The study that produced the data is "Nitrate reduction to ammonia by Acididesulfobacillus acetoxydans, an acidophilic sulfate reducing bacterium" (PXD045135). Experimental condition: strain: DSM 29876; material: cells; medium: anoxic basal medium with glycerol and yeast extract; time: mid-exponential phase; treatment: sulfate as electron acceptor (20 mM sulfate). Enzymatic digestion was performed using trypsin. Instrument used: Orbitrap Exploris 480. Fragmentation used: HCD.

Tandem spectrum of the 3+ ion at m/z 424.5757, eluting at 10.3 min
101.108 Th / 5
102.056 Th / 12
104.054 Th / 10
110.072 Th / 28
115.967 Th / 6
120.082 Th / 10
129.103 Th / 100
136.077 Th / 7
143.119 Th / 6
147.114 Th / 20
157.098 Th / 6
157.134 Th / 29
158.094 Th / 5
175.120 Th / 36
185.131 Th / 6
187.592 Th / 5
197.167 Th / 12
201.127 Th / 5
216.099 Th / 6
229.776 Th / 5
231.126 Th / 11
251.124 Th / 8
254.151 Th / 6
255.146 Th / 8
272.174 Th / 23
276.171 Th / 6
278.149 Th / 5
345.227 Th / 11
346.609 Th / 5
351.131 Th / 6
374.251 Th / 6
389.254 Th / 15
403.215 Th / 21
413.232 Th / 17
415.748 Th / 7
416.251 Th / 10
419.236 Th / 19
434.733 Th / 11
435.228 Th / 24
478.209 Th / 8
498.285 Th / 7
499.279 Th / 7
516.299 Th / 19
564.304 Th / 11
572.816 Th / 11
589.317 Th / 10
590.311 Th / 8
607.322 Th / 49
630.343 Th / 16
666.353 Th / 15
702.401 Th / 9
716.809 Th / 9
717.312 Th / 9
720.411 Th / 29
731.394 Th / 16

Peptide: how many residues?
The peptide is 10 residues long.

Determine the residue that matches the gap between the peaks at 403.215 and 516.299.
The gap is 113.084, which matches leucine or isoleucine (L/I), residue mass 113.084.

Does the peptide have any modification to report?
No reportable modification.

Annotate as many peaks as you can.
101.108 a1, 104.054 Imm-M, 110.072 Imm-H, 120.082 Imm-F, 158.094 y1-NH3, 175.120 y1, 255.146 y2-NH3, 272.174 y2, 276.171 b2, 403.215 y3, 413.232 int(FKH), 434.733 y7(2+), 516.299 y4, 630.343 y5, 731.394 y6

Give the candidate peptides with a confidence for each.
KFKHTNIMPR
ID confidence: 99%
Lower-ranked matches: none found